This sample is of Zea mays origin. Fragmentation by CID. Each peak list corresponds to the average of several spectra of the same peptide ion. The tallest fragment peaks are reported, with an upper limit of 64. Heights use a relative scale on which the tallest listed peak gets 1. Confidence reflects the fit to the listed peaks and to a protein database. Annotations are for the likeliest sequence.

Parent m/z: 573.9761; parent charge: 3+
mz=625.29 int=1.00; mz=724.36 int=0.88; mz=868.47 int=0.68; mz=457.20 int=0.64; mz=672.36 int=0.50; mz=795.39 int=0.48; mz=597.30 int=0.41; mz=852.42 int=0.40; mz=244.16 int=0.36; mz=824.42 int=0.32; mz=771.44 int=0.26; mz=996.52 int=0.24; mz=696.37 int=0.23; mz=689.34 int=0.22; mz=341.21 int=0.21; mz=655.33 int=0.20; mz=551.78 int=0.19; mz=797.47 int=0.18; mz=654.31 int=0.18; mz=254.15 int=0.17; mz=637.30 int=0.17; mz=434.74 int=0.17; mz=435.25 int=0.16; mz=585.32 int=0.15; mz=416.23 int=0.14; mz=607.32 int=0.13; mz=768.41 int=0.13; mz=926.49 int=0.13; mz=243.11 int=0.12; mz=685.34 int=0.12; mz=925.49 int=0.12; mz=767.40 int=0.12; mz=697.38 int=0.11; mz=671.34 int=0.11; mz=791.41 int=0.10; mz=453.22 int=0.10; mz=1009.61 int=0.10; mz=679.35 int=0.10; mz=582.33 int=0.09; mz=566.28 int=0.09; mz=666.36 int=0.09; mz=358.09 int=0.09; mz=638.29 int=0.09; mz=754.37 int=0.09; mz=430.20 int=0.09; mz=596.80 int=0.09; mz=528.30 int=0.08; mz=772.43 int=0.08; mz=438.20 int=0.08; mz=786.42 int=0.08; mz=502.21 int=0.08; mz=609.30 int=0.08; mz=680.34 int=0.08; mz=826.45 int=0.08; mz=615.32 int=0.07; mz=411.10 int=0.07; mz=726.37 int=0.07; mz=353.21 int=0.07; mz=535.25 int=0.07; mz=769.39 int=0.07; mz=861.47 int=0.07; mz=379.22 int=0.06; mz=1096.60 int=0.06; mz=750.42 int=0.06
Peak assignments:
mz,ion
243.11,int(GNA)
244.16,y2
254.15,int(GPV)
434.74,y9(2+)
435.25,y9(2+)+i
457.20,b4
528.30,y5
585.32,y6
596.80,b13(2+)
597.30,a6
625.29,b6
655.33,y7-17
672.36,y7
680.34,b15-18(2+)
689.34,b15(2+)
696.37,a7
724.36,b7
767.40,a8
771.44,y8
795.39,b8
824.42,a9
852.42,b9
868.47,y9
925.49,y10
926.49,y10+i
996.52,y11
Suggested sequence: RDQGPAVAGPVSGNAVPK [0.99]
Mods: none
Calculated mass: 1718.9064 Da
Stretches of unproven order: R1-G4, P5-A6, N14-A15, P17-K18